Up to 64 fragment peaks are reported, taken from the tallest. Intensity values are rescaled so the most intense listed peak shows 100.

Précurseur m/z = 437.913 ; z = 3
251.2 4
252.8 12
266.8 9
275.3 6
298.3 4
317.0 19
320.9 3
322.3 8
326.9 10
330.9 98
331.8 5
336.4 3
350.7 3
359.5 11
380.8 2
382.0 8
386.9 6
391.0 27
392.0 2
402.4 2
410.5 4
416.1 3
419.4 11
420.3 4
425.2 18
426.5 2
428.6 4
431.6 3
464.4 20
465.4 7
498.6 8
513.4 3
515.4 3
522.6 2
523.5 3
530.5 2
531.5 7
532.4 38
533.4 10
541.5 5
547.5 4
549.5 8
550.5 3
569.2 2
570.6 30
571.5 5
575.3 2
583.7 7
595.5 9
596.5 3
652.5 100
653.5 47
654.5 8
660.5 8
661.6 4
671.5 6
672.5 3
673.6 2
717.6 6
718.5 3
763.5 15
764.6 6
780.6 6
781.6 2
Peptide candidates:
* IHPALQGMFGLK [near certain, 99%]
Molecular formula: C61H98N16O14S
Explained intensity: 70%
Bond coverage: 6 of 11
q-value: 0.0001
Protein match: NmrA-like domain-containing protein (SELMODRAFT_269122, D8SSR4)
Residues: 121-132
Organism: Selaginella moellendorffii
Measured neutral mass: 1310.717 Da
Residues whose order the peaks leave open: I1-H2, P3-A4, F9-K12
Annotation:
| m/z | ion |
|---|---|
| 251.2 | b2 |
| 266.8 | b5 2+ |
| 326.9 | y6 2+ |
| 330.9 | b6 2+ |
| 359.5 | b7 2+ |
| 391.0 | y7 2+ |
| 419.4 | b4 |
| 420.3 | b4 13C |
| 425.2 | b8 2+ |
| 464.4 | y4 |
| 465.4 | y4 13C |
| 531.5 | y10 2+ |
| 532.4 | b5 |
| 533.4 | b5 13C |
| 595.5 | y5 |
| 596.5 | y5 13C |
| 652.5 | y6 |
| 653.5 | y6 13C |
| 660.5 | b6 |
| 661.6 | b6 13C |
| 717.6 | b7 |
| 718.5 | b7 13C |
| 763.5 | y7-NH3 |
| 764.6 | y7-NH3 13C |
| 780.6 | y7 |
| 781.6 | y7 13C |

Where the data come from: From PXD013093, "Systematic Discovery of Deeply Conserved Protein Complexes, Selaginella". Species of origin: Selaginella moellendorffii. Sample conditions: run type: fraction series; material: green tissue; extract: native protein extract, size exclusion chromatography; fraction: SEC fraction 26. Digested with trypsin. The peptides were measured on Orbitrap Fusion Lumos. Fragment masses are of low resolution, good to about 0.5 m/z.